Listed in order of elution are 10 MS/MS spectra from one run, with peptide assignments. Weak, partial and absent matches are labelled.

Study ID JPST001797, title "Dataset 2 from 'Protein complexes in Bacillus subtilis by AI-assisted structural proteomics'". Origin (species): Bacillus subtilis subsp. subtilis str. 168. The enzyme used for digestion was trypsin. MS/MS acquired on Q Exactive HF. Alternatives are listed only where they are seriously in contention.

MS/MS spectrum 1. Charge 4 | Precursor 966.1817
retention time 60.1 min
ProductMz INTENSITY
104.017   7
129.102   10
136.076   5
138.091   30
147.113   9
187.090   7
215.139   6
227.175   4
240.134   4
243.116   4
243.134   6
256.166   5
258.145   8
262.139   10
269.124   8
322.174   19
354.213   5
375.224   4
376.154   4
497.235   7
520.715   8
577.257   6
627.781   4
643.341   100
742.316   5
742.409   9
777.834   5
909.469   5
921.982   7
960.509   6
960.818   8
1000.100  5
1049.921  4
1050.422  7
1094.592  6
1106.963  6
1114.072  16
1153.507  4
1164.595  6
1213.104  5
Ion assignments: nothing assigned
ID: none found

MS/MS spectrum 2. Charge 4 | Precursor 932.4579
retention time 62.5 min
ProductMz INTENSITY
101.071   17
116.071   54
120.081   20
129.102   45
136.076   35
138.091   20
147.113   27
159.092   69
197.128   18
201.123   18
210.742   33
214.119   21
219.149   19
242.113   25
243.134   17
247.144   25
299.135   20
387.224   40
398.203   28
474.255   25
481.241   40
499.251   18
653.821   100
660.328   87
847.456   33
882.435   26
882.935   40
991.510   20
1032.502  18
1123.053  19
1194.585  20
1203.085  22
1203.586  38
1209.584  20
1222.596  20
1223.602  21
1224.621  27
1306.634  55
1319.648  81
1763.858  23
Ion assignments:
653.821 y11++
1306.634 y11
129.102 y1-H2O
147.113 y1
882.435 y32++++
1763.858 y32++
1209.584 y10
120.081 immonium F
1123.053 b21-H2O++
101.071 immonium Q
ID: AEPVSKPLQDIQPETGDQETVSAPPMTFTELENK
Reliability: 60%
Alternative assignments: none of these (confidence 40%)

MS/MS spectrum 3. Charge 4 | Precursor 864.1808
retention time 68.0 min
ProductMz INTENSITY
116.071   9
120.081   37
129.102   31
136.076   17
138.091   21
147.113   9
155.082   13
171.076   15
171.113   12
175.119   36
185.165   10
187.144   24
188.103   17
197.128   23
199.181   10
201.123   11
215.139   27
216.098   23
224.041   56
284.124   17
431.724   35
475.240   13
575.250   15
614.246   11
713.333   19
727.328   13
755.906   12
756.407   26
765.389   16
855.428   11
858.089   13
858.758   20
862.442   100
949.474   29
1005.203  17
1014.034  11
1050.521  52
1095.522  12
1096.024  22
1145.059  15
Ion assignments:
862.442 y7
1050.521 y9
120.081 immonium F
175.119 y1
431.724 y7++
949.474 y8
765.389 y6
575.250 b5
475.240 y8++
ID: METNVEKNSGTVTEK(+42.01)PSLFGVITSPSVQFER
Reliability: 25%
Alternative assignments: METNVEK(+42.01)NSGTVTEKPSLFGVITSPSVQFER (confidence 25%); (+42.01)-METNVEKNSGTVTEKPSLFGVITSPSVQFER (confidence 10%); none of these (confidence 40%)

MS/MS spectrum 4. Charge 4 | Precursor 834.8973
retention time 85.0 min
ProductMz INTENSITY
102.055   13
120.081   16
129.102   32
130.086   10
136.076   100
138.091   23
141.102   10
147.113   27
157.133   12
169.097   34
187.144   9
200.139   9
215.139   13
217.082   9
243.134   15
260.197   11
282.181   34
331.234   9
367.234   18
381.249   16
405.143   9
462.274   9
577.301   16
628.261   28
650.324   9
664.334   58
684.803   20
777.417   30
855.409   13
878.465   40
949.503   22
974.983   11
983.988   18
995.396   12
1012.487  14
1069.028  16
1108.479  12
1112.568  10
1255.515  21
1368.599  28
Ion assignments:
136.076 immonium Y
664.334 y6
878.465 y8
129.102 y1-H2O
777.417 y7
628.261 b11++
1368.599 b12
147.113 y1
949.503 y9
1255.515 b11
684.803 b12++
577.301 y5
215.139 int(TI)
102.055 immonium E
1108.479 b10
995.396 b9
260.197 y2
130.086 y1-NH3
1112.568 y10
187.144 int(TI-CO)
200.139 b2
462.274 y4
331.234 y3
217.082 int(DT)
405.143 int(SDMA)
ID: AKYEDGDTDLM(+15.99)IP(+15.99)AIVSDEEYATISDMAIK
Reliability: 90%
Precursor mass error: +8.6 ppm; Residues the ladder does not order: A1-K2, Y3-D9, P13-E20

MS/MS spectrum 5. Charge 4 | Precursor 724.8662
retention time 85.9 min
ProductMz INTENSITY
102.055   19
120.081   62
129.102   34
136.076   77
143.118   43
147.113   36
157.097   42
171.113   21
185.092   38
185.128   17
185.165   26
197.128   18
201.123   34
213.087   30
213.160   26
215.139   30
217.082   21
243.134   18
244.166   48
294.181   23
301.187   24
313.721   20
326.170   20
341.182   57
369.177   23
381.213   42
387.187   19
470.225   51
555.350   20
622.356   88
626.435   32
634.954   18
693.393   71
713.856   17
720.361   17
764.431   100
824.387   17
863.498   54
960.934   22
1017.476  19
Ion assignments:
764.431 y8
622.356 y6
136.076 immonium Y
693.393 y7
120.081 immonium F
863.498 y9
470.225 b5-H2O
143.118 int(GI-CO)
381.213 y3
185.092 int(PD-CO)
147.113 y1
129.102 y1-H2O
201.123 int(SL)
213.087 int(PD)
215.139 int(IT)
213.160 int(LV)
185.165 int(LV-CO)
294.181 y2
369.177 b4-H2O
960.934 b19++
171.113 int(GI)
217.082 b2
102.055 a1
387.187 b4
1017.476 b20++
197.128 int(IT-H2O)
185.128 int(AL)
720.361 precursor-H2O++++
ID: ESGITPDFTAGHSLGEYSALVAAGALSFK
Reliability: 90%
Precursor mass error: +2.3 ppm; Residues the ladder does not order: E1-S2, G3-I4, T5-A19, G24-L26

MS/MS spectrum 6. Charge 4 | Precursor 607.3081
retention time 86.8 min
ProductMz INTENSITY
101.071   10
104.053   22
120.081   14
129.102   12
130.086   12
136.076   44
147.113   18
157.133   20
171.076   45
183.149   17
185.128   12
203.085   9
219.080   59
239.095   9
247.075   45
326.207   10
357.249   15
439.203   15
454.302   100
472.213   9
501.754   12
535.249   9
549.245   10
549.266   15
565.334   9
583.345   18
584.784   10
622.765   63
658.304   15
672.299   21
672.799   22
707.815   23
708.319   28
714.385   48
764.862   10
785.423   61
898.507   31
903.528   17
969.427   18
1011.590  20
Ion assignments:
785.423 y6
136.076 immonium Y
898.507 y7
708.319 b12++
1011.590 y8
147.113 y1
130.086 y1-NH3
129.102 y1-H2O
101.071 immonium Q
764.862 b13++
ID: KIDITDYNHADEILNPQLWK
Reliability: 60%
Alternative assignments: none of these (confidence 40%)

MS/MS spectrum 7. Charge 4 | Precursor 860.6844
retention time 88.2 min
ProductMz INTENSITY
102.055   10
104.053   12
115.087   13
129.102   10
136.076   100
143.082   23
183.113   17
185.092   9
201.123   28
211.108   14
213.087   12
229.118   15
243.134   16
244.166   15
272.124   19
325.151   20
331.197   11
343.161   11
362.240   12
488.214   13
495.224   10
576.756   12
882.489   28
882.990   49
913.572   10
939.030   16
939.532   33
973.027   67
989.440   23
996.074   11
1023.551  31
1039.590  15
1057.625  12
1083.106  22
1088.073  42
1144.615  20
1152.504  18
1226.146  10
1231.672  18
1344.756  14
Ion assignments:
136.076 immonium Y
973.027 y17++
1088.073 y19++
1023.551 y18++
201.123 a2
989.440 b9
325.151 b3-H2O
1144.615 y20++
1231.672 y11
1152.504 b10
243.134 int(LE)
229.118 b2
1344.756 y12
211.108 b2-H2O
488.214 int(PDFQ)
362.240 y3
1057.625 y10
213.087 int(PD)
104.053 immonium M
343.161 b3
102.055 a1
913.572 y8
129.102 y1-H2O
1226.146 y21++
185.092 int(PS)
ID: EVNPSPYMAYLETPDFQIIC[+71.0371]GSPELLVSKK
Reliability: 90%

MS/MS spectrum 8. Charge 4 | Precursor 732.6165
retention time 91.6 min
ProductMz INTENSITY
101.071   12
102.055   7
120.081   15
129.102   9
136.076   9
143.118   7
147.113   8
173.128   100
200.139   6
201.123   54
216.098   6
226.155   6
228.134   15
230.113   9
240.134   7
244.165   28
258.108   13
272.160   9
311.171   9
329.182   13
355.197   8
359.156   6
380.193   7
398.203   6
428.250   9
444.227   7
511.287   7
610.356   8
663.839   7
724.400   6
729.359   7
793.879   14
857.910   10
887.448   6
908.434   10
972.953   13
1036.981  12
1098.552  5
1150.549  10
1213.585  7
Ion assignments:
173.128 a2
201.123 b2
244.165 y2
228.134 int(GGI)
120.081 immonium F
793.879 y14++
972.953 y17++
329.182 b4
258.108 int(QE)
101.071 immonium Q
1036.981 y18++
857.910 y15++
908.434 y16++
1150.549 y21++
230.113 int(TQ)
311.171 b4-H2O
272.160 b3
129.102 y1-H2O
147.113 y1
355.197 y3-H2O
610.356 b7-H2O
729.359 y13++
663.839 y12++
102.055 immonium E
511.287 b6-H2O
1213.585 y11
216.098 int(AGS)
724.400 b9-H2O
359.156 int(QET)
226.155 y2-H2O
398.203 b5-H2O
1098.552 y10
ID: SIAGSLVGGIQETQEMLDFAAEHGIEPK
Reliability: 99%
Precursor mass error: -0.5 ppm; Residues the ladder does not order: S1-I2, S5-V7, G8-I10, F19-E26

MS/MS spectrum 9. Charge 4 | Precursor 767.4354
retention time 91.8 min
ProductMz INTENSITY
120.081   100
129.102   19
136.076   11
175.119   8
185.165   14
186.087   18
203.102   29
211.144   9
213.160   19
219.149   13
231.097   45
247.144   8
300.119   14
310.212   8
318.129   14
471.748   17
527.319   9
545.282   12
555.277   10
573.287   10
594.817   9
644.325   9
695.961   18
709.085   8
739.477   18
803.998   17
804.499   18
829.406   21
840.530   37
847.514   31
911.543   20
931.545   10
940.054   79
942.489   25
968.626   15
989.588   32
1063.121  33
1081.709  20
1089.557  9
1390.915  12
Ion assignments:
120.081 immonium F
940.054 y18++
231.097 b2
840.530 y8
1063.121 y20++
989.588 y19++
847.514 y16++
203.102 a2
942.489 b10
829.406 b9
911.543 y17++
1081.709 y10
213.160 int(LV)
186.087 int(AN)
804.499 y15++ 13C
695.961 y13++
739.477 y14++
803.998 y15++
968.626 y9
318.129 b3
185.165 int(LV-CO)
300.119 b3-H2O
219.149 int(FV-CO)
1390.915 y13
573.287 b6
931.545 y18-NH3++
555.277 b6-H2O
211.144 int(PL)
1089.557 b11
644.325 b7
175.119 y1
247.144 int(FV)
310.212 int(PLV)
709.085 y20+++
ID: TESLAAAANIFVGQSESPLVIKPLIAGLTR
Reliability: 99%
Precursor mass error: +0.0 ppm; Residues the ladder does not order: T1-E2, L4-A6, A8-N9, P18-V20, P23-T29

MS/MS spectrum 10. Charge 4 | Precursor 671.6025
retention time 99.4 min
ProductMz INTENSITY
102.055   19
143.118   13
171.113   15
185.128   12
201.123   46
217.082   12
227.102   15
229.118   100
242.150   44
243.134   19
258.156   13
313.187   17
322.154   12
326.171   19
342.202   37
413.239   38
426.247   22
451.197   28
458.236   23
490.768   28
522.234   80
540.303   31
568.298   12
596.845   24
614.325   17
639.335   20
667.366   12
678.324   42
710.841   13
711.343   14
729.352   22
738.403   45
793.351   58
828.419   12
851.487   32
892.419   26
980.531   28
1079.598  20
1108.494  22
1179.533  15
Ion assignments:
229.118 b2
522.234 y4
793.351 y7
201.123 a2
738.403 b7
242.150 int(IAG)
678.324 y6
413.239 b4
342.202 b3
851.487 b8
980.531 b9
451.197 y3
892.419 y8
458.236 y4-CH4SO
729.352 y7-CH4SO
1108.494 y10
639.335 b6
1079.598 b10
243.134 int(EI)
326.171 int(PEV)
102.055 immonium E
313.187 int(AGIA)
614.325 y6-CH4SO
1179.533 y11
227.102 int(PE)
171.113 int(GI)
711.343 y14++ 13C
258.156 y2-CH4SO
143.118 int(GI-CO)
710.841 y14++
667.366 int(PEVIEV)
185.128 int(IA)
322.154 y2
217.082 int(SE)
568.298 int(PEVIE)
828.419 y8-CH4SO
ID: VEIAPEVIEVIAGIAASEVDGVAEM(+15.99)R
Reliability: 99%
Precursor mass error: +0.9 ppm; Residues the ladder does not order: V1-E2, P5-E6, I11-A12, G13-A15, S17-E18, G21-V22, M25-R26